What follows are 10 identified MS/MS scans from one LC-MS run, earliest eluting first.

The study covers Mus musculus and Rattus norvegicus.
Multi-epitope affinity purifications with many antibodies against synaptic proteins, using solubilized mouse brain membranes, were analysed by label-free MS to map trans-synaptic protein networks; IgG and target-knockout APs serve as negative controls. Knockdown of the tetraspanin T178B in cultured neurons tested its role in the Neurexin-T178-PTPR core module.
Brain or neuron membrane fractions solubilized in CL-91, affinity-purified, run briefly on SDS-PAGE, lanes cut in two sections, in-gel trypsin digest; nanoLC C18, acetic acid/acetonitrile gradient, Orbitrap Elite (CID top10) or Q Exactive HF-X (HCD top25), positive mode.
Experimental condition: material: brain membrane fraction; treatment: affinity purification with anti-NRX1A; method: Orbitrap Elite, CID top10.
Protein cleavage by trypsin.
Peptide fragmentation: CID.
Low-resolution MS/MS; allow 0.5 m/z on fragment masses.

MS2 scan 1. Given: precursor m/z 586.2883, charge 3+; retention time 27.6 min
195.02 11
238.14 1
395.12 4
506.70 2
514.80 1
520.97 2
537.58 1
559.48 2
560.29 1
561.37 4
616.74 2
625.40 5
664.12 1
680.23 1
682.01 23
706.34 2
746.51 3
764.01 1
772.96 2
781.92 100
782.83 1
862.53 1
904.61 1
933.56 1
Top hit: QHKIEDADIAC[Carbamidomethyl]VTEK
Confidence: 0.90
Peaks accounted for: 682.01 b12-H2O++ | 746.51 y13++ | 616.74 y11-H2O++

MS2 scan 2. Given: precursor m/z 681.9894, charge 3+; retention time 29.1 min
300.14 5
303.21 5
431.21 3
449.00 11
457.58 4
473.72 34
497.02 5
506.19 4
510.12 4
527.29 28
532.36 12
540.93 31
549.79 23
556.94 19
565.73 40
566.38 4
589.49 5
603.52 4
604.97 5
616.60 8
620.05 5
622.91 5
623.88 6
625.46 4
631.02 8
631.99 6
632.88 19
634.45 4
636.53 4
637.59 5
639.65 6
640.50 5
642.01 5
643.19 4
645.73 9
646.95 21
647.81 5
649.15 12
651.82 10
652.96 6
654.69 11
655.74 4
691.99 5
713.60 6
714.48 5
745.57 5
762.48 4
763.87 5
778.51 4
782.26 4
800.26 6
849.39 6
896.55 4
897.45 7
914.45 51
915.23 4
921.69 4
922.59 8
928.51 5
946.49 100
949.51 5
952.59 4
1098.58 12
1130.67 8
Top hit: DALREQSNPSPSQDTDGVK
Confidence: 0.99
Peaks accounted for: 946.49 y9+ | 914.45 b8+ | 565.73 y11++ | 473.72 y9++ | 540.93 b10-H2O++ | 549.79 b10++ | 632.88 b12-H2O++ | 556.94 y11-H2O++ | 1098.58 b10+ | 1130.67 y11+ | 897.45 b8-NH3+ | 849.39 y8+ | 949.51 b18++ | 642.01 b12++ | 303.21 y3+ | 928.51 y9-H2O+ | 622.91 y12++ | 300.14 b3+ | 634.45 y6+ | 896.55 b8-H2O+ | 762.48 y7+

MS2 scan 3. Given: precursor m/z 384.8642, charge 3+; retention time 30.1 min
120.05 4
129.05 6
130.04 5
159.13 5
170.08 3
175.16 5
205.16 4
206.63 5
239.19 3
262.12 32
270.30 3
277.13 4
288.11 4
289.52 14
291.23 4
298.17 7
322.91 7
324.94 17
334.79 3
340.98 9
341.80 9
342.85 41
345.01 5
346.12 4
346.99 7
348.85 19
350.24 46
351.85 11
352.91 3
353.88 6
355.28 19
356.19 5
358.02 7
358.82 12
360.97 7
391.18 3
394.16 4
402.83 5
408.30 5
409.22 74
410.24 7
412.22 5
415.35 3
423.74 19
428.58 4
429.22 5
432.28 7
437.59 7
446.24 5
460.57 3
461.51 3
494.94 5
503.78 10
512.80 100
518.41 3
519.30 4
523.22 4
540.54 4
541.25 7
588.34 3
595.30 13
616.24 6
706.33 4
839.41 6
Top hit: KGKDEWFSR
Confidence: 0.99
Peaks accounted for: 512.80 y8++ | 409.22 y3+ | 262.12 y2+ | 289.52 y4-H2O++ or y4-NH3++ | 595.30 y4+ | 503.78 y8-H2O++ | 410.24 y3+ isotope | 839.41 y6+ | 446.24 b7++ | 175.16 y1+ | 159.13 W immonium | 429.22 b4+ | 120.05 F immonium | 391.18 y3-H2O+

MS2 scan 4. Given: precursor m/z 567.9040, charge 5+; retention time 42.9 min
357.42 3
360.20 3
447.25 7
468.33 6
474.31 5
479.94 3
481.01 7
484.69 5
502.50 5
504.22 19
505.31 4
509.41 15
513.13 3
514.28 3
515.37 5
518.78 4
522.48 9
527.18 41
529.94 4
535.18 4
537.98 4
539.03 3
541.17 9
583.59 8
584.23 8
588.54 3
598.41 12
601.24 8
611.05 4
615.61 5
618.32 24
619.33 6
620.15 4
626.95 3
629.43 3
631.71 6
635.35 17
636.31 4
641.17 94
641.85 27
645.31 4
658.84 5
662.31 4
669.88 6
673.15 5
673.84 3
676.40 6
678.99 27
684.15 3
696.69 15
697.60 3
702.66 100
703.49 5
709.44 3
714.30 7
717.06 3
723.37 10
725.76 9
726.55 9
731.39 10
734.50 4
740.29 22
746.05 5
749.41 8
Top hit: EEPELRPRPPRPLESHLAINGSANR
Confidence: 0.99
Peaks accounted for: 702.66 b18+++ | 641.17 b16+++ | 527.18 y10++ | 618.32 y6+ | 740.29 y14++ or b19+++ | 504.22 y5+ | 598.41 b5+ | 731.39 y7+ | 601.24 y6-NH3+ or b10++ | 447.25 y4+ | 619.33 y6+ isotope | 505.31 y5+ isotope | 360.20 y3+

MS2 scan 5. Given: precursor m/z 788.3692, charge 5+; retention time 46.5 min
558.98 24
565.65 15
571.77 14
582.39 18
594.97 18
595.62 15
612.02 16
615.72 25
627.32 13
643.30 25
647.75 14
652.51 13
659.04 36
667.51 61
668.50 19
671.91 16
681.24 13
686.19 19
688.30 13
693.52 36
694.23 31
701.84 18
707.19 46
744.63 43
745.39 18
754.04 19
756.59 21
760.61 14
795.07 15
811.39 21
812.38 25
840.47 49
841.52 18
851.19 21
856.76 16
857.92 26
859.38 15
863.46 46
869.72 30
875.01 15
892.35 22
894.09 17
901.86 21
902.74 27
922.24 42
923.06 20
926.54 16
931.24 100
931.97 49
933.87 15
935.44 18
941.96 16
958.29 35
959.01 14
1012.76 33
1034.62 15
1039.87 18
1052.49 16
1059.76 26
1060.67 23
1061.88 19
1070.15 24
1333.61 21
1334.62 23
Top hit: SPSTSSTIHSYGQPPTTANYGSQTEELPHAPSGPPGSGR
Confidence: 0.90
Peaks accounted for: 931.24 y19++ | 667.51 b13++ | 744.63 y15++ | 958.29 b19++ | 1012.76 y20++ | 558.98 y12++ | 1333.61 b13+ | 811.39 y9+ | 1039.87 b20++ | 795.07 y16++ | 627.32 y7+

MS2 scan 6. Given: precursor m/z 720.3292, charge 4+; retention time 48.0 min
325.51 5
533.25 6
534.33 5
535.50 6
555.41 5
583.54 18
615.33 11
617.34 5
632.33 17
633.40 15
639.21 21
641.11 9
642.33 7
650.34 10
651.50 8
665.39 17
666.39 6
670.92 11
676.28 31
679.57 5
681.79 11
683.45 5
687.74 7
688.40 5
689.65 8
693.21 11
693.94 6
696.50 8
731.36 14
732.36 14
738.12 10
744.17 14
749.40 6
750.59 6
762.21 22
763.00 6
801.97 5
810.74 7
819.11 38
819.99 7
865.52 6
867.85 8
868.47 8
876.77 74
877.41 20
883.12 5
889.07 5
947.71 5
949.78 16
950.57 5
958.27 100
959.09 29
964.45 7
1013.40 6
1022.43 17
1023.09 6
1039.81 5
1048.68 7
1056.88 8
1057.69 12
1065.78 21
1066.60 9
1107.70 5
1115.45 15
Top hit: QSSM[Oxidation]TVVSQYDNLEDYHSLPQHQR
Confidence: 0.99
Peaks accounted for: 958.27 y15++ | 876.77 y14++ | 819.11 y13++ | 762.21 y12++ | 639.21 y15+++ | 1065.78 y17++ | 583.54 y9++ | 632.33 b6-H2O+ | 1022.43 y16++ | 665.39 y5+ | 1115.45 y18++ | 731.36 b7-H2O+ | 681.79 y16+++ | 650.34 b6+ | 641.11 y10++ | 964.45 b9+ | 749.40 b7+ | 533.25 b5-H2O+ | 865.52 y7+ | 666.39 y5+ isotope | 1107.70 b19++

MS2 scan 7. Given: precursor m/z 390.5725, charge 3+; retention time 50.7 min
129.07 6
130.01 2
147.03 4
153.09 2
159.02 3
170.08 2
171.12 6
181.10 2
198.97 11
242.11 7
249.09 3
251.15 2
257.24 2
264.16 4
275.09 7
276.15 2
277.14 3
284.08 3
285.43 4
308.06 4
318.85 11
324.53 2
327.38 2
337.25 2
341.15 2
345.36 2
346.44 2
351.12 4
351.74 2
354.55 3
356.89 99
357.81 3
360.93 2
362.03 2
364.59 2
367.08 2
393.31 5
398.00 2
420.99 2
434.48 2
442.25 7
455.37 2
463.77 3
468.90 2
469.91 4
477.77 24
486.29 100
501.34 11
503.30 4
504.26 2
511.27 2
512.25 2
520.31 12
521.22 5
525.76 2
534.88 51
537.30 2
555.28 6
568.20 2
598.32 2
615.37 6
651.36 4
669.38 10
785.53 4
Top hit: TPWGINIIKK
Confidence: 0.99
Peaks accounted for: 486.29 y8++ | 356.89 y9+++ | 534.88 y9++ | 477.77 y8-NH3++ or y8-H2O++ | 198.97 b2+ | 501.34 y4+ | 669.38 b6+ | 442.25 b4+ | 615.37 y5+ | 555.28 b5+ | 171.12 a2+ | 393.31 y7++ | 651.36 b6-H2O+ | 785.53 y7+ | 147.03 y1+ | 159.02 W immonium | 537.30 b5-H2O+

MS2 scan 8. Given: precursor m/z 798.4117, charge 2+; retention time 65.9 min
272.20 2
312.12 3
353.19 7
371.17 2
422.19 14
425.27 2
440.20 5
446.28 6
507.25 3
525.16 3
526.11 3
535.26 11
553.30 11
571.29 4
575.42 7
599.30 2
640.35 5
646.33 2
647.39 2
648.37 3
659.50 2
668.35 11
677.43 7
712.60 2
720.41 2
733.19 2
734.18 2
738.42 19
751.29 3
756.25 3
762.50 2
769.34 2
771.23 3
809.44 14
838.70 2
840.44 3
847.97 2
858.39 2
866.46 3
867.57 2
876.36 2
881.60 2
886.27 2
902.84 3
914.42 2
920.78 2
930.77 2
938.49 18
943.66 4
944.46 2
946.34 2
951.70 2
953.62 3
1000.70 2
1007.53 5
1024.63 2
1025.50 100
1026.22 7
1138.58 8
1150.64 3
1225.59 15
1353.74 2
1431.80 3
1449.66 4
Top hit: ELQSISEAYESLVK
Confidence: 0.99
Peaks accounted for: 1025.50 y9+ | 738.42 y6+ | 938.49 y8+ | 1225.59 y11+ | 809.44 y7+ | 553.30 b5-H2O+ | 668.35 y12-H2O++ | 1138.58 y10+ | 677.43 y12++ | 575.42 y5+ | 353.19 b3-H2O+ | 446.28 y4+ | 440.20 b4-H2O+ | 640.35 b6-H2O+ | 1007.53 y9-H2O+ | 571.29 b5+ | 1449.66 b13+ | 840.44 b8-H2O+ | 1431.80 b13-H2O+ | 1150.64 b10+ | 371.17 b3+ | 1353.74 y12+ | 720.41 y6-H2O+ | 858.39 b8+ | 769.34 b7-H2O+

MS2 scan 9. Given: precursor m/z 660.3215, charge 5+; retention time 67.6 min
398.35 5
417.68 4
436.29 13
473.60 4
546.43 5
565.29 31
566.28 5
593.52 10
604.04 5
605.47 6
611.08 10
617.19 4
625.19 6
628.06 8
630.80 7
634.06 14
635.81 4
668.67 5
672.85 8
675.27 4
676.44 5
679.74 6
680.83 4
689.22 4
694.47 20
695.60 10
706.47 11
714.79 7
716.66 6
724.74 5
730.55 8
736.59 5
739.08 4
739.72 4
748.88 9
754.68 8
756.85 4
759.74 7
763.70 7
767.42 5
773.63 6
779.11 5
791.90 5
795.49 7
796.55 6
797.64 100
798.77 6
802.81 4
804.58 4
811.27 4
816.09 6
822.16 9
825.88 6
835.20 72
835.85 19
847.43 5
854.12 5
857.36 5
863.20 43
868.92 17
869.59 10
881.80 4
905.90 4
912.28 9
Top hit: DLNHLLQQESGNRGAEHFTIELTEENFR
Confidence: 0.99
Peaks accounted for: 797.64 b21+++ | 835.20 b22+++ | 565.29 y4+ | 694.47 y5+ | 436.29 y3+ | 706.47 b6+ | 695.60 y5+ isotope | 593.52 b5+ | 822.16 y21+++ | 795.49 y6+ | 566.28 y4+ isotope | 676.44 y5-H2O+

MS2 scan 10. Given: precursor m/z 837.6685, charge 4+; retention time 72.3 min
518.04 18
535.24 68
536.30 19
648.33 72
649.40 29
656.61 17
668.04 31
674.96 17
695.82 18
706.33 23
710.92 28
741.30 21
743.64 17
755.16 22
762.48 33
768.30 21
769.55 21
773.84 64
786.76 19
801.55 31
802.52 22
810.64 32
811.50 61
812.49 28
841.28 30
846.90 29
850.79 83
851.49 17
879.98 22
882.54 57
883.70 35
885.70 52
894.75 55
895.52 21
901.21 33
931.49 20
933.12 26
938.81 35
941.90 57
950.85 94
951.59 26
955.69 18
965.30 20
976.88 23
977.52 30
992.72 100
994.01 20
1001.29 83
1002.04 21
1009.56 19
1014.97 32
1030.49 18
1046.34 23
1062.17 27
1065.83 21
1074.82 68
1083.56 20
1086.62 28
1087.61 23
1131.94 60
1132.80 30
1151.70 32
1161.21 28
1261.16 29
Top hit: RYLSSVPSNFIGHLQSLTFNGM[Oxidation]AYIDLC[Carbamidomethyl]K
Confidence: 0.99
Peaks accounted for: 950.85 b17++ | 850.79 b15++ | 1001.29 b18++ | 648.33 y5+ | 1074.82 b19++ | 535.24 y4+ | 773.84 b21+++ | 811.50 y6+ | 1131.94 b20++ | 882.54 y7+ | 883.70 y7+ isotope | 938.81 b25+++ | 1151.70 b10+ | 668.04 b18+++ | 649.40 y5+ isotope | 812.49 y6+ isotope | 1086.62 y9+ | 1087.61 y9+ isotope | 1065.83 b19-H2O++ | 536.30 y4+ isotope | 786.76 b14++